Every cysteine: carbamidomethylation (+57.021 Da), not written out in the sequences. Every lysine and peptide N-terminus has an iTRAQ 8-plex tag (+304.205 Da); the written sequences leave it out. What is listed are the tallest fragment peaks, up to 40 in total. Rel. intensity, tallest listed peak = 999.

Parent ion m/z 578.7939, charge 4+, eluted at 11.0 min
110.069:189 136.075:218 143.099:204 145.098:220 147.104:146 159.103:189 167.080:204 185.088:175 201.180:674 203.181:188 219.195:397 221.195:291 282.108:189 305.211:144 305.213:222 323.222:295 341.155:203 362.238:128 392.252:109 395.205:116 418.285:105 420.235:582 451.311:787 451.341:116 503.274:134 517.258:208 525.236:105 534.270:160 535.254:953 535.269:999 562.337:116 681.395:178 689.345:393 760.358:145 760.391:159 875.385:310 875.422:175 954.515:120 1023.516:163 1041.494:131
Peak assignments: y1 = 451.311; y3 = 681.395; y6 = 954.515; b1 = 420.235; b2 = 535.269; b4 = 689.345; b5 = 760.391; b6 = 875.422; y7-H2O = 1023.516; b2-H2O = 517.258; b8-H2O = 1041.494; a1 = 392.252; PGADPS internal = 525.236; intact tag = 305.213
Best hit: DDPGADPSIVSGSETEK, probability 0.99
Precursor mass error: -7.6 ppm
Bonds covered: 8 of 16
Order not shown by the fragments: P3-G4, P7-S11, G12-E14, T15-E16

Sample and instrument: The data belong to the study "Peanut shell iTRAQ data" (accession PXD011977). The origin of the sample is Arachis hypogaea. Conditions of this sample: run type: fraction series; material: shell; extract: high-pH reversed-phase peptide fraction; itraq channels: mixed treatment conditions. Digestion was done with trypsin. What were the spectra measured on? TripleTOF 5600.